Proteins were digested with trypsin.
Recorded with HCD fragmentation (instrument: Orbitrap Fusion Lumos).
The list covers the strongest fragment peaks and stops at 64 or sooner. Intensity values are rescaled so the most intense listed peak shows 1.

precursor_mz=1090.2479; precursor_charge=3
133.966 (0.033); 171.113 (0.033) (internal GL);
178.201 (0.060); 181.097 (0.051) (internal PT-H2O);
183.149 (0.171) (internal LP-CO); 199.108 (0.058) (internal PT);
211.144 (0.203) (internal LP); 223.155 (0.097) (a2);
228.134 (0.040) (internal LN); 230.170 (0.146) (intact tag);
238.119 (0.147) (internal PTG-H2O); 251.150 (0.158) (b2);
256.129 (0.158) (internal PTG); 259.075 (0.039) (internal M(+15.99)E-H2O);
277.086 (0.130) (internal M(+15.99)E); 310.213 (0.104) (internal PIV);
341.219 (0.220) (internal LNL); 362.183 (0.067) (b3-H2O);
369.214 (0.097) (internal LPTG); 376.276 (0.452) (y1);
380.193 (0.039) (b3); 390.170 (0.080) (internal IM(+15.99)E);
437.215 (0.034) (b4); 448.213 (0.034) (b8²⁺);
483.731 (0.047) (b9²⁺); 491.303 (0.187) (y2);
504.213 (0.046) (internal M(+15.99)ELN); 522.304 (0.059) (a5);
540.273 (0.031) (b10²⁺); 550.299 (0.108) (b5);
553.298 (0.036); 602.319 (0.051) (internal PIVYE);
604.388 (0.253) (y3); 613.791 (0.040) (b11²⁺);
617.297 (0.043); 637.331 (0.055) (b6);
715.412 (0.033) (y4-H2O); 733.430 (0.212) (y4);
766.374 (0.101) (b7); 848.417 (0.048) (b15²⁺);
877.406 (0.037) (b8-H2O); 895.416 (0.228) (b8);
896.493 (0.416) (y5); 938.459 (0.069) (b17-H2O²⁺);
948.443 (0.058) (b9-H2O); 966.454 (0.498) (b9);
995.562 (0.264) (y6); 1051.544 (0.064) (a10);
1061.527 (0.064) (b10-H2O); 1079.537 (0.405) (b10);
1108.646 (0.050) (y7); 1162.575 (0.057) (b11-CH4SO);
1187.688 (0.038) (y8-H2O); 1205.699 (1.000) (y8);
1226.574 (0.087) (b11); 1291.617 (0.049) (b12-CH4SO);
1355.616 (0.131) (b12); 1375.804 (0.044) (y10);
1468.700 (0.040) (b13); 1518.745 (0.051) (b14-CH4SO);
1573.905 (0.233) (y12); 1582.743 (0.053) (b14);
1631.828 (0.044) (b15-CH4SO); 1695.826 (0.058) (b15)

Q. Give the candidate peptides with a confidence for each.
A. HLEGLSEEAIM(+15.99)ELNLPTGIPIVYELDK(+229.16)
Estimated confidence: very strong, 99%

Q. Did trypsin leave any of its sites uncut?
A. No missed cleavages.

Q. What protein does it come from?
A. Phosphoglycerate mutase 1 (Pgam1, Q9DBJ1), residues 196 to 222.

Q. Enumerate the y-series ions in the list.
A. y1, y2, y3, y4, y5, y6, y7, y8, y10 and y12.

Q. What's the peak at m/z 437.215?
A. m/z 437.215 corresponds to b4, i.e. the first 4 residues (HLEG), charge 1+.